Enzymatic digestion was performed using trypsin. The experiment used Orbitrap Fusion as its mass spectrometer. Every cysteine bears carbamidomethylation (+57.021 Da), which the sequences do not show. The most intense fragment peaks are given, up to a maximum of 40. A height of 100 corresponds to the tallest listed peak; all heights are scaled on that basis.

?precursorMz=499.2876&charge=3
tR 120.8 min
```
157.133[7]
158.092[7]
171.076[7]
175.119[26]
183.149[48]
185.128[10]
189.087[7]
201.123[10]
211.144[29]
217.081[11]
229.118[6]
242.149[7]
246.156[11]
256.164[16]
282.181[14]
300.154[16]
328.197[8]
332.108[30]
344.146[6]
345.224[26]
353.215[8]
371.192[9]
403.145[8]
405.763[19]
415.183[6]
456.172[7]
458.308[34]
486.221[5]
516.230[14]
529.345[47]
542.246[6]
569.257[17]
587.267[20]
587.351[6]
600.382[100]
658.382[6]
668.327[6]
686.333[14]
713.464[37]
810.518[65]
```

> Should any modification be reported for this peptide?
Modifications to report: none.

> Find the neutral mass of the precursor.
That works out to 1494.841 Da: (m/z − 1.00728) × 3.

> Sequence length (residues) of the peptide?
A total of 15 residues.

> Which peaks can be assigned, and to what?
y(1) +R	175.119
y(2) +A	246.156
y(3) +V	345.224
y(4) +L	458.308
y(5) +A	529.345
y(6) +A	600.382
y(7) +L	713.464
y(8) +P	810.518
y(8)(2+)	405.763
b(2) +TD	217.081
b(3) +D	332.108
b(5) +LA	516.230
b(6) +A	587.267
b(7) +V	686.333
y(1)-17	158.092
y(3)-17	328.197
b(6)-18	569.257
b(7)-18	668.327
a(2)	189.087
int(LA-28)	157.133
int(PL-28)	183.149
int(LA)	185.128
int(DL-28)	201.123
int(PL)	211.144
int(DL)	229.118
int(AAV)	242.149
int(LAA)	256.164
int(PLA)	282.181
int(DLA)	300.154
int(DDL)	344.146
int(PLAA)	353.215
int(DLAA)	371.192
int(DDLA)	415.183

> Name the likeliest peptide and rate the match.
TDDLAAVPLAALVAR, confident, 99%

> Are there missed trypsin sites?
It has none.

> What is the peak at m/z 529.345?
The identity of the m/z 529.345 peak is y(5): the last 5 residues (ALVAR), charge 1+.

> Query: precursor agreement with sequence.
The calculated m/z is 499.2875, so the error is +0.3 ppm.